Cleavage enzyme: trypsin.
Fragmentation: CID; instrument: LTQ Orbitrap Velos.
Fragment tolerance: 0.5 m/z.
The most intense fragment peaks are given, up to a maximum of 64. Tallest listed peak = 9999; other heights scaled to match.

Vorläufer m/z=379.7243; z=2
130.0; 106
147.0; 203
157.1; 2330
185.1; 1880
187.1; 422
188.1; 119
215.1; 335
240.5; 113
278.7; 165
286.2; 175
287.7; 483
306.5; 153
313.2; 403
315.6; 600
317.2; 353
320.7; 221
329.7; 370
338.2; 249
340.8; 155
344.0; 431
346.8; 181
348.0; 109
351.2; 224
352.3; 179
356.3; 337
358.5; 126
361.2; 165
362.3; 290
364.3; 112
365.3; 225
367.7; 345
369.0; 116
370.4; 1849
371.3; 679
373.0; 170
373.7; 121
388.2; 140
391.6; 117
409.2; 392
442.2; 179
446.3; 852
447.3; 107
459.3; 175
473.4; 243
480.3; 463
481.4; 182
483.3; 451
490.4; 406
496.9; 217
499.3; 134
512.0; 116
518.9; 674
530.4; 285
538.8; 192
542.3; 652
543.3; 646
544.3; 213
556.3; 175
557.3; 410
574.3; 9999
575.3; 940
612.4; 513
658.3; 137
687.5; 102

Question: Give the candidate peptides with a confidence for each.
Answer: AIQEGIK
Confidence: 98%

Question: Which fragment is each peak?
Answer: 574.3 [y5+]; 157.1 [a2+]; 185.1 [b2+]; 370.4 [prec-H2O++]; 575.3 [y5+ isotope]; 446.3 [y4+]; 612.4 [b6+]; 287.7 [y5++]; 557.3 [y5-NH3+]; 313.2 [b3+]; 317.2 [y3+]; 147.0 [y1+]; 447.3 [y4+ isotope]

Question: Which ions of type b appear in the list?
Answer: b2, b3 and b6.